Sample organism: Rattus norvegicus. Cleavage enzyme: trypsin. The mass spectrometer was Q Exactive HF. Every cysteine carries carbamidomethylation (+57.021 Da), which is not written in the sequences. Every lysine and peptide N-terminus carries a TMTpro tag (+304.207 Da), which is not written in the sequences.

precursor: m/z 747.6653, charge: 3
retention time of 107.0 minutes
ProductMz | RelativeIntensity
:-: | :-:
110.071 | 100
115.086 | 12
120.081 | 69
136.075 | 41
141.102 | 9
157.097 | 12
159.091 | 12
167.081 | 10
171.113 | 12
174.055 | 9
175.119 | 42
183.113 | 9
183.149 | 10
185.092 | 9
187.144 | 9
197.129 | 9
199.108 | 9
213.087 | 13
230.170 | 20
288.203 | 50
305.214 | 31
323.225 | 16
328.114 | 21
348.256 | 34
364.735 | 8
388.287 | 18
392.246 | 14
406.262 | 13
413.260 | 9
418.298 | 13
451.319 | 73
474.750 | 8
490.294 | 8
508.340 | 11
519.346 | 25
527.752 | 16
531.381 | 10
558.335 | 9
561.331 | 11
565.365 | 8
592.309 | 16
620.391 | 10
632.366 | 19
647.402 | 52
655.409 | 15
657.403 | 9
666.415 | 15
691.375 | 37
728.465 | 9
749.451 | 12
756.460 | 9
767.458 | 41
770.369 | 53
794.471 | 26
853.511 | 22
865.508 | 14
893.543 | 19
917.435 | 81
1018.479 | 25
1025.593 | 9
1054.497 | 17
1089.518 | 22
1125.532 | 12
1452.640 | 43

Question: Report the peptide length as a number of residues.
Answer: The peptide is 16 residues long.

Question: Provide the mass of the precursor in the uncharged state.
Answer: 2239.974 Da, which is the difference m/z − 1.00728 multiplied by 3.

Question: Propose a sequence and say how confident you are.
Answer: SMS[Phospho]VPDDAHFSMMVFR, probability 0.98

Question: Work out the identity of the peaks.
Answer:
y1	175.119
y6	770.369
y7	917.435
y8	1054.497
y8++	527.752
y9	1125.532
y12	1452.640
b1	392.246
b3-H3PO4	592.309
b4-H3PO4	691.375
b7-H3PO4	1018.479
b8-H3PO4	1089.518
internal-PDD	328.114
imm. H	110.071
imm. F	120.081
intact tag	305.214

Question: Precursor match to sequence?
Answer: The calculated value is m/z 747.6670, and the resulting error is -2.2 ppm.